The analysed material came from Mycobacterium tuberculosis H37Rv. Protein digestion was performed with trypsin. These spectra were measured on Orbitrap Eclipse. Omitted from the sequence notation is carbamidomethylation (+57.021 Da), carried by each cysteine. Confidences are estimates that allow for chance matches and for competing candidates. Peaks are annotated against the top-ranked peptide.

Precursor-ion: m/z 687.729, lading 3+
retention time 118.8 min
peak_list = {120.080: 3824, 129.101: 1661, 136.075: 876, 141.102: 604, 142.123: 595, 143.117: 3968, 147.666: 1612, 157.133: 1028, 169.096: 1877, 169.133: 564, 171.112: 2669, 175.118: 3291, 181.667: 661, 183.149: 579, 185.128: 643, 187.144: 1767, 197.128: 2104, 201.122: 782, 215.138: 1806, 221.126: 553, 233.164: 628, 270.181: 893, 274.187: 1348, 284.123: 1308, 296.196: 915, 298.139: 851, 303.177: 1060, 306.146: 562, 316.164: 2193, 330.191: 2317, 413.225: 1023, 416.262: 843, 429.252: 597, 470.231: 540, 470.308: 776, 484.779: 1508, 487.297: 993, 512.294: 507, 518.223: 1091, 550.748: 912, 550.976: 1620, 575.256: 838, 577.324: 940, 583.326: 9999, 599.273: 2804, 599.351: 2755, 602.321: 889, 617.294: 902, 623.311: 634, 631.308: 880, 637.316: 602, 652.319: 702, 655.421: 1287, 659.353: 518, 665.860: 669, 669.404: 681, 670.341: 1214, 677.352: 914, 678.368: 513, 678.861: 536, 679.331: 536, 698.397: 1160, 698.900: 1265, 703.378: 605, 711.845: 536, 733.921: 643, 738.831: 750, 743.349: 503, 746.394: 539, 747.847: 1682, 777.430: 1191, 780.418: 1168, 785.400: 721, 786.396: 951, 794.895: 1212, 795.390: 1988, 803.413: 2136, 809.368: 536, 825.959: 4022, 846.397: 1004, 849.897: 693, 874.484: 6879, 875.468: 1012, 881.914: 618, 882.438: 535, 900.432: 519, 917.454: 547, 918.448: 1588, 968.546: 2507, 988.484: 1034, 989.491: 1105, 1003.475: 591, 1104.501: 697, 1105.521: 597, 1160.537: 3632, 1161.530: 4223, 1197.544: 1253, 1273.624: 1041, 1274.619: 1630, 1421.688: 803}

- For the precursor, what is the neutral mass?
  Evaluating 3 × (m/z − 1.00728) gives 2060.165 Da.

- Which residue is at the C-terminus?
  R, arginine.

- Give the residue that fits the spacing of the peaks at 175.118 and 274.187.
  The interval measures 99.069 and matches valine (V), residue mass 99.068.

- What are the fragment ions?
  175.118 y(1) +R; 274.187 y(2) +V; 470.308 y(4) +PV; 655.421 y(6) +GK; 968.546 y(9) +PTD; 484.779 y(9)²⁺; 599.351 y(11)²⁺ +TK; 698.397 y(13)²⁺ +PT; 733.921 y(14)²⁺ +A; 777.430 y(15)²⁺ +S; 825.959 y(16)²⁺ +P; 874.484 y(17)²⁺ +P; 583.326 y(17)³⁺; 215.138 b(2) +LT; 197.128 b(2)-H2O; 296.196 b(3)-H2O; 577.324 b(6)-H2O; 187.144 a(2); 698.900 y(13)²⁺ 13C

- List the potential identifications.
  LTVPPSAPTTKPTDGKPVVR
Posterior probability: 99%
Further peaks fit a co-eluting peptide: AVVSDPAFIGDANGFSVHTR, 3+, precursor 687.34. Ions: 171.112 b(2); 270.181 b(3); 413.225 y(3); 512.294 y(4); 746.394 y(6); 803.413 y(7); 917.454 y(8); 1160.537 y(11); 1273.624 y(12)